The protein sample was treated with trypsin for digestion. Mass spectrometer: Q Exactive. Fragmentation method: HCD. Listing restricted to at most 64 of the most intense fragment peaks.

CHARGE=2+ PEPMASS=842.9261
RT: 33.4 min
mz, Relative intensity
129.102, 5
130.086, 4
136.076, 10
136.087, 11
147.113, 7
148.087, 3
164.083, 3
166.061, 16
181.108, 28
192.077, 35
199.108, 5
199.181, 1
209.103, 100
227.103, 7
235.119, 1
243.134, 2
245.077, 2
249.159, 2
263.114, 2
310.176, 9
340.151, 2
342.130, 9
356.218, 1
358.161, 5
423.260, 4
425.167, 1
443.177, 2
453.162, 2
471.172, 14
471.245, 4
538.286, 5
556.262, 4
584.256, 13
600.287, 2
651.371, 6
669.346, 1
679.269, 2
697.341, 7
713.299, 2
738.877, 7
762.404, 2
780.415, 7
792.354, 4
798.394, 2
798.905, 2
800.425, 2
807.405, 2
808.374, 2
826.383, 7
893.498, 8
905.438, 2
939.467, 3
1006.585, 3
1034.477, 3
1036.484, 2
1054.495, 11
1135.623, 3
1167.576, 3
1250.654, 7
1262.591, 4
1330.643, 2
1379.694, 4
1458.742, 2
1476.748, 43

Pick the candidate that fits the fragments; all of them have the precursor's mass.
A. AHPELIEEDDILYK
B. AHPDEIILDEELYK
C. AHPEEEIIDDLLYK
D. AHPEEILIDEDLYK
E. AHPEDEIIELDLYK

E = AHPEDEIIELDLYK.

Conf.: confident
Annotation: 147.113: y1; 310.176: y2; 423.260: y3; 538.286: y4; 651.371: y5; 780.415: y6; 893.498: y7; 1006.585: y8; 1135.623: y9; 1250.654: y10; 1379.694: y11; 1476.748: y12; 738.877: y12(2+); 807.405: y13(2+); 209.103: b2; 679.269: b6; 792.354: b7; 905.438: b8; 1034.477: b9; 1262.591: b11; 129.102: y1-H2O; 130.086: y1-NH3; 762.404: y6-H2O; 1458.742: y12-H2O; 798.394: y13-H2O(2+); 181.108: a2; 199.108: internal-PE-CO; 227.103: internal-PE; 235.119: internal-HP; 243.134: internal-EI; 245.077: internal-ED; 340.151: internal-DEI-H2O; 342.130: internal-PED; 356.218: internal-EII; 358.161: internal-DEI; 471.172: internal-PEDE; 471.245: internal-DEII; 584.256: internal-PEDEI; 697.341: internal-PEDEII; 136.076: Y immonium